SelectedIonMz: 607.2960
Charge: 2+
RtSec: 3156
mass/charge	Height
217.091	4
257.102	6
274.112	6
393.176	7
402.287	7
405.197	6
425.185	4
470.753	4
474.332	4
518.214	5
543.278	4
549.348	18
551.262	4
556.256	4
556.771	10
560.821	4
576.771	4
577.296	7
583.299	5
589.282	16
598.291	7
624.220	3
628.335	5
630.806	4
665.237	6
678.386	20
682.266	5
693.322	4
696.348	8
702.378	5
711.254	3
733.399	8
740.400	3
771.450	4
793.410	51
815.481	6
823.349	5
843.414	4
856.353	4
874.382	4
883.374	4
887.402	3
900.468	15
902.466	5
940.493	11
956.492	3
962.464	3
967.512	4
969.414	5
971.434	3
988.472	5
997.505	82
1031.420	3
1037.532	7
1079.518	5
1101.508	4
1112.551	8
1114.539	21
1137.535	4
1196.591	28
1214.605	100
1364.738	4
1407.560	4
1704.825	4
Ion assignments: [(402.287, "y3"), (470.753, "y7(2+)"), (549.348, "y4"), (556.771, "y9(2+)"), (598.291, "precursor-H2O(2+)"), (665.237, "b6"), (678.386, "y5"), (793.410, "y6"), (940.493, "y7"), (997.505, "y8"), (1112.551, "y9")]
Interpretation: TDGFDEFKVR (0.99)
Calculated monoisotopic mass: 1212.5775 Da
Precursor mass error: -0.0 ppm
Bonds covered: 7 of 9
Protein match: Protein PML (PML, P29590)
Stretches of unproven order: K8-R10

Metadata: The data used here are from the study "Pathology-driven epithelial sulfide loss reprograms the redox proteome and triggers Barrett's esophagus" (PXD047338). The biological source of the sample is Homo sapiens. Conditions of this sample: material: esophageal biopsy. For digestion, trypsin was used. Note that the instrument was timsTOF Pro 2.